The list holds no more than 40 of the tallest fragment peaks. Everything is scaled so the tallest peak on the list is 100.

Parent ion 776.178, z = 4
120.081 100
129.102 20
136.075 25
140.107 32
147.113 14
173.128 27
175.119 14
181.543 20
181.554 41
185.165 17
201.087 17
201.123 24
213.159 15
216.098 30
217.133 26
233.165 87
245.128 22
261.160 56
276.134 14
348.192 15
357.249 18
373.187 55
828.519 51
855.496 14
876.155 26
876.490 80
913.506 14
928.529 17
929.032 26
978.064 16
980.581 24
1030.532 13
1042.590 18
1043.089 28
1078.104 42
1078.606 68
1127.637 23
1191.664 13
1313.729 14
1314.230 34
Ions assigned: 147.113: y1 +K; 828.519: y7; 928.529: y16^2+; 978.064: y17^2+ +V; 1042.590: y18^2+ +E; 1078.104: y19^2+ +A; 1127.637: y20^2+ +V; 1191.664: y21^2+ +Q; 1313.729: y23^2+ +PF; 876.155: y23^3+; 261.160: b2 +FL; 348.192: b3 +S; 129.102: y1-H2O; 233.165: a2; 173.128: int LS-CO; 185.165: int LV-CO; 201.087: int AE; 201.123: int LS; 213.159: int LV; 216.098: int SQ; 217.133: int PF-CO; 245.128: int PF; 276.134: int FQ; 373.187: int QPF; 120.081: immonium F; 929.032: y16^2+ isotope; 1043.089: y18^2+ isotope; 1078.606: y19^2+ isotope; 1314.230: y23^2+ isotope
Match: FLSQPFQVAEVFTGHMGK[Carbamidomethyl]LVPLKETIK
Match probability: 0.25
Also possible: FLSQPFQVAEVFTGH[Carbamidomethyl]MGKLVPLKETIK 0.05
Localization is not certain.
Observed mass: 3100.683 Da

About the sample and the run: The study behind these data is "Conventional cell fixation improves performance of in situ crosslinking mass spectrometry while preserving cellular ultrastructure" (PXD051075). Organisms in this study: Escherichia coli and Homo sapiens. Live, formaldehyde-fixed or fixed+permeabilized A549 cells labeled with 1 mM NHS ester for 30 min, Tris-quenched, formaldehyde reversed by boiling, SP3 cleanup, trypsin digest, C18 ZipTip; nanoLC C18 50 cm, Orbitrap Eclipse DDA stepped HCD. The digesting enzyme was trypsin. Measured on Orbitrap Eclipse (HCD).